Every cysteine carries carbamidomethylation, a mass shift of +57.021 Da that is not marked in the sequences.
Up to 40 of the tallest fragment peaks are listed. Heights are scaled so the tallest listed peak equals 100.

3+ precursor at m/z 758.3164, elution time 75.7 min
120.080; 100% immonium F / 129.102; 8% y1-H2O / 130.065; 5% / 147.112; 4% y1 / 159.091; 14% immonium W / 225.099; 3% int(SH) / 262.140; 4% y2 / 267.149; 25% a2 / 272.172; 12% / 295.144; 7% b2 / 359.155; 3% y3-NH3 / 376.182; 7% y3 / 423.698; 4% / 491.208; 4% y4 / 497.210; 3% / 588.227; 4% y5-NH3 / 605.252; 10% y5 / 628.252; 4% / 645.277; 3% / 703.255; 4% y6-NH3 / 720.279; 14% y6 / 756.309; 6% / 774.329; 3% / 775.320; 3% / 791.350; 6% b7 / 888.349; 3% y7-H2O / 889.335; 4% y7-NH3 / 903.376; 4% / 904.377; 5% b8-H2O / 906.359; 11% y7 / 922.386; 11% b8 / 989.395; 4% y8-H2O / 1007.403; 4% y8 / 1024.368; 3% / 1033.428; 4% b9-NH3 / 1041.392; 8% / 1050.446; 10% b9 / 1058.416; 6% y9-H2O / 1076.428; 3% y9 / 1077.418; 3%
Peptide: FFTSHNGMQFS(-h2o)TWDNDNDK, probability 0.60 / FFTSHNGMQFST(-h2o)WDNDNDK, probability 0.30
Too few site-determining ions to place the modification firmly.
Source protein: Fibrinogen gamma chain (FGG, P02679)
Protein positions: 329-347
Species: Homo sapiens

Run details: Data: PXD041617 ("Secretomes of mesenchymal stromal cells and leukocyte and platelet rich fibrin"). Organism: Homo sapiens. The sample: material: L-PRF conditioned medium; extract: conditioned medium, 3 kDa ultrafiltration. Protease: trypsin. How were the spectra acquired? On LTQ Orbitrap Elite, using HCD.